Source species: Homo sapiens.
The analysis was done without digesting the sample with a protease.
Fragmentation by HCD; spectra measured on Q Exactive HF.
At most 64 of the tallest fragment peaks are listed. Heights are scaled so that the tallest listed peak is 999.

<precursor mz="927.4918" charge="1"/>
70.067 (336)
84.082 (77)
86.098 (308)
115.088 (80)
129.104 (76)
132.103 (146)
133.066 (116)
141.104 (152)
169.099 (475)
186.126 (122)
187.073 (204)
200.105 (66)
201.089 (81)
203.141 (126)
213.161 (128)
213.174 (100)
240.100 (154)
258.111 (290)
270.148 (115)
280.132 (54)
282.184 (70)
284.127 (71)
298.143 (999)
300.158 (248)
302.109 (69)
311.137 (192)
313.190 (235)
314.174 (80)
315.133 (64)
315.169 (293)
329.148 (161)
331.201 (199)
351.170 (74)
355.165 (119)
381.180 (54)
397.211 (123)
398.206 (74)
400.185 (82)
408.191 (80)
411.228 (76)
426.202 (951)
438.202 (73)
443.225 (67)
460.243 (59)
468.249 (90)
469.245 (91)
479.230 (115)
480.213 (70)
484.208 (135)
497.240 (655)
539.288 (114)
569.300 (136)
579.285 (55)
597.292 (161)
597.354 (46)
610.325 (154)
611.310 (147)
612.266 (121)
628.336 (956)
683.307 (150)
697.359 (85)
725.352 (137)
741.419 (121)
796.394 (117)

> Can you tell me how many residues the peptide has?
It has 9 residues.

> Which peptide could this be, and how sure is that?
GELPAEQAI [secure, 99%]

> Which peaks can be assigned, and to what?
  132.103 y1
  203.141 y2
  331.201 y3
  460.243 y4
  628.336 y6
  741.419 y7
  187.073 b2
  300.158 b3
  397.211 b4
  468.249 b5
  597.292 b6
  725.352 b7
  796.394 b8
  313.190 y3-H2O
  610.325 y6-H2O
  611.310 y6-NH3
  579.285 b6-H2O
  569.300 a6
  697.359 a7
  280.132 internal PAE-H2O
  282.184 internal LPA
  298.143 internal PAE
  311.137 internal AEQ-H2O
  329.148 internal AEQ
  400.185 internal AEQA
  411.228 internal ELPA
  426.202 internal PAEQ
  497.240 internal PAEQA
  70.067 immonium P
  86.098 immonium L/I

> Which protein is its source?
Ubiquitin carboxyl-terminal hydrolase 9X (USP9X, Q93008), residues 1481 to 1489 (shared; other genes: 1).

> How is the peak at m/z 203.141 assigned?
The peak at m/z 203.141 is y2: the last 2 residues (AI), charge 1+.